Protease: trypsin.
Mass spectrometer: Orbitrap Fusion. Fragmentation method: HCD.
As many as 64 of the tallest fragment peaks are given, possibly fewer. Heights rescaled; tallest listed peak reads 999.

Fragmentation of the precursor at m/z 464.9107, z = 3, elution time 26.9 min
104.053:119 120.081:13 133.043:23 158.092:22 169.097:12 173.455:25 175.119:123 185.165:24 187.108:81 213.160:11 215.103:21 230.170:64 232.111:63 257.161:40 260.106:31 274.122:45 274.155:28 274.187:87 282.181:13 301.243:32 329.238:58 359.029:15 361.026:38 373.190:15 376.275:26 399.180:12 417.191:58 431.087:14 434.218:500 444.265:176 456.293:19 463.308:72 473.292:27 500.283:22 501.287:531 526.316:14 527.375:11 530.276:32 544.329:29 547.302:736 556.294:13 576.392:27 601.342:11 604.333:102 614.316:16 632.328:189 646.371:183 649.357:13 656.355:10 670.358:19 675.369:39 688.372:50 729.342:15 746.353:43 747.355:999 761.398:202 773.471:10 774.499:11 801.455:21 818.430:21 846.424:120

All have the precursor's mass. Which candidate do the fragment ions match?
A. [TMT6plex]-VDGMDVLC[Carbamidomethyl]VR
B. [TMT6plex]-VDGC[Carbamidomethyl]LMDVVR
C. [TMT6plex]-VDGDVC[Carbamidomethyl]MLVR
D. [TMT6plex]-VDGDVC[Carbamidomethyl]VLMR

A fits best.

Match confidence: 0.99
Ion assignments:
| m/z | ion |
|---|---|
| 747.355 | b5 |
| 547.302 | y4 |
| 501.287 | b3 |
| 434.218 | y3 |
| 761.398 | y6 |
| 632.328 | b4 |
| 646.371 | y5 |
| 444.265 | b2 |
| 175.119 | y1 |
| 846.424 | b6 |
| 104.053 | immonium M |
| 604.333 | a4 |
| 274.187 | y2 |
| 187.108 | int DV-28 |
| 230.170 | tag ion |
| 232.111 | int C[Carbamidomethyl]V-28 |
| 417.191 | y3-17 |
| 329.238 | b1 |
| 274.122 | int LC[Carbamidomethyl] |
| 257.161 | y2-17 |
| 301.243 | a1 |
| 530.276 | y4-17 |
| 260.106 | int C[Carbamidomethyl]V |
| 274.155 | y4^2 |
| 473.292 | a3 |
| 185.165 | int VL-28 |
| 133.043 | immonium C(cam) |
| 158.092 | y1-17 |
| 215.103 | int DV |
| 818.430 | a6 |
| 614.316 | b4-18 |
| 373.190 | int VLC[Carbamidomethyl] |
| 729.342 | b5-18 |
| 213.160 | int VL |